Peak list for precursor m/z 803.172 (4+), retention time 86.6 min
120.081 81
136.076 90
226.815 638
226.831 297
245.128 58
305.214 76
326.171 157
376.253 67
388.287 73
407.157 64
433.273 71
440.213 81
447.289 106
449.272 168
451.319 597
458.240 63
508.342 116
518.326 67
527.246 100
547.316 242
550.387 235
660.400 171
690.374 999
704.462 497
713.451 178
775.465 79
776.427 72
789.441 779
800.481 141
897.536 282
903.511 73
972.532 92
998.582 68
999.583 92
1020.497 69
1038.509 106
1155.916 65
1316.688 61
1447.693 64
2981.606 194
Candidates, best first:
* (tmtpro)-QNLEPLDNSPFVNEYFTPSYVK(tmtpro) (prob. 0.99)
Formula: C136[13C]14H223N29[15N]4O44
Calculated monoisotopic mass: 3208.6578 Da
Backbone bonds with an ion: 11 of 21
Species: Bdellovibrio bacteriovorus
Identified fragments:
120.081 81 F immonium
136.076 90 Y immonium
226.815 638 ?
226.831 297 ?
245.128 58 PF internal
305.214 76 whole tag
326.171 157 PLD internal
376.253 67 ?
388.287 73 ?
407.157 64 NEY internal
433.273 71 b1
440.213 81 PLDN internal
447.289 106 ?
449.272 168 y5++
451.319 597 y1
458.240 63 PFVN internal
508.342 116 ?
518.326 67 ?
527.246 100 PLDNS internal
547.316 242 b2
550.387 235 y2
660.400 171 b3
690.374 999 ?
704.462 497 ?
713.451 178 y3
775.465 79 ?
776.427 72 ?
789.441 779 b4
800.481 141 y4
897.536 282 y5
903.511 73 ?
972.532 92 ?
998.582 68 y6
999.583 92 b6
1020.497 69 ?
1038.509 106 ?
1155.916 65 ?
1316.688 61 ?
1447.693 64 ?
2981.606 194 ?

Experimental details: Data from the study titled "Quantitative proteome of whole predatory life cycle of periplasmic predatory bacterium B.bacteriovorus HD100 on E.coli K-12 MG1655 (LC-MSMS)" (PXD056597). The sample comes from Bdellovibrio bacteriovorus HD100. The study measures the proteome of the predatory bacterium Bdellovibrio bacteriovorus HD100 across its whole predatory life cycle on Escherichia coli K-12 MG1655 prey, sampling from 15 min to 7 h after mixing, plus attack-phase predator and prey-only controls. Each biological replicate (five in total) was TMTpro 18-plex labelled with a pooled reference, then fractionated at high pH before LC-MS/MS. Recorded for this sample: strain: HD100 and K-12 MG1655; material: cell pellet; genotype: wild type; medium: Ca/HEPES buffer. Proteolysis: trypsin. MS used: Orbitrap Fusion Lumos.